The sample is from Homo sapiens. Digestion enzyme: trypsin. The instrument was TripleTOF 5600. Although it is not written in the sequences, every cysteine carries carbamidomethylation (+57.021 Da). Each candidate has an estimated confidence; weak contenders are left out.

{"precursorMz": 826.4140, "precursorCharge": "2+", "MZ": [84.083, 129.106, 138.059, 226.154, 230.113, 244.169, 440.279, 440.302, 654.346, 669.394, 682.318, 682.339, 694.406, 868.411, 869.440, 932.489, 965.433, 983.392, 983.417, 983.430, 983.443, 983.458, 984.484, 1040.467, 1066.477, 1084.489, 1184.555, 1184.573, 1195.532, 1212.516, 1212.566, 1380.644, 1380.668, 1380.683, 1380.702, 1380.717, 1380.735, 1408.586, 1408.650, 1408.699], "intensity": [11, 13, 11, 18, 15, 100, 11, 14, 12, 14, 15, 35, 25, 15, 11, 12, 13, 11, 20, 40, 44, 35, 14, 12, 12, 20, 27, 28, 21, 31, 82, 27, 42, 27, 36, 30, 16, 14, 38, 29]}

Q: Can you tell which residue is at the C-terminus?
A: Lysine, symbol K.

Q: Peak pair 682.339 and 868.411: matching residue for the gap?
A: The gap comes to 186.072. The residue that fits is tryptophan (W), residue mass 186.079.

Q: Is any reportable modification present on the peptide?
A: No, none to report.

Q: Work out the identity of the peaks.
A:
- 244.169: y2
- 440.279: y4
- 669.394: y6
- 1408.699: y11
- 682.339: b5
- 868.411: b6
- 983.443: b7
- 1084.489: b8
- 1212.566: b9
- 1408.650: b11
- 226.154: y2-H2O
- 965.433: b7-H2O
- 1066.477: b8-H2O
- 1195.532: b9-NH3
- 1184.555: a9
- 1380.683: a11
- 230.113: internal-TQ

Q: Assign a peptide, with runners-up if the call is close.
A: RSYQFWDTQPVPK
Probability correct: 0.99

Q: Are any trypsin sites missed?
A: Count: 1. Location: after R1.

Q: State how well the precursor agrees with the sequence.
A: theoretical_mz=826.4150; error=-1.2 ppm.

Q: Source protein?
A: Glycylpeptide N-tetradecanoyltransferase 1 (NMT1, P30419), residues 115 to 127.